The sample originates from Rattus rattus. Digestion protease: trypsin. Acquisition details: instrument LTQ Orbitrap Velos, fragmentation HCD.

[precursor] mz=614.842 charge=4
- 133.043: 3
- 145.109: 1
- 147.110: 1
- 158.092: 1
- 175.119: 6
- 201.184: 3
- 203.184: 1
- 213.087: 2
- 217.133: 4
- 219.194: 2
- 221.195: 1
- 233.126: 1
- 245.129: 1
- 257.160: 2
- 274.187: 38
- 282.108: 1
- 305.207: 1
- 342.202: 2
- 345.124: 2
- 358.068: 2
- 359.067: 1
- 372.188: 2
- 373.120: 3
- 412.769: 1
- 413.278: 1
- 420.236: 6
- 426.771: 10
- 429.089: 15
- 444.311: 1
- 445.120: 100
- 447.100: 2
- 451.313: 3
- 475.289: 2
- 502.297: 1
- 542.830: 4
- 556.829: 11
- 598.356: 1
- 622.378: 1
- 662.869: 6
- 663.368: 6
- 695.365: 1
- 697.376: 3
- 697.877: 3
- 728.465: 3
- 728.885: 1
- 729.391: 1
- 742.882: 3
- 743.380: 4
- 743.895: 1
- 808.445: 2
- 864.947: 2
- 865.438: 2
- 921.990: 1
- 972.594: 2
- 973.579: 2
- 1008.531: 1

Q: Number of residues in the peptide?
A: A total of 15 residues.

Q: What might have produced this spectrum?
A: [+304.2054]-DK[+304.2054]PYPDC[+57.0215]PFLLLDVR
Match probability: 99%
Competing matches: none

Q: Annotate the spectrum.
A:
* 133.043 = C(cam) immonium
* 158.092 = y1-NH3
* 175.119 = y1
* 257.160 = y2-NH3
* 274.187 = y2
* 305.207 = cleaved tag
* 342.202 = LLD internal
* 372.188 = y3-NH3
* 373.120 = PDC[+57.0215] internal
* 420.236 = b1
* 426.771 = b2++
* 475.289 = b3++
* 502.297 = y4
* 556.829 = b4++
* 598.356 = y5-NH3
* 662.869 = b6++
* 663.368 = b6++ isotope
* 728.465 = y6
* 742.882 = b7++
* 743.380 = b7++ isotope
* 864.947 = b9++
* 865.438 = b9++ isotope
* 972.594 = y8

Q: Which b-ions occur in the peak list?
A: b1, b2, b3, b4, b6, b7 and b9.

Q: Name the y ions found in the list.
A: y1, y2, y4, y6 and y8.

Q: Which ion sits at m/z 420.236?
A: The identity of the m/z 420.236 peak is b1: the first residue (D), charge 1+.

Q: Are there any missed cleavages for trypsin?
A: None were missed.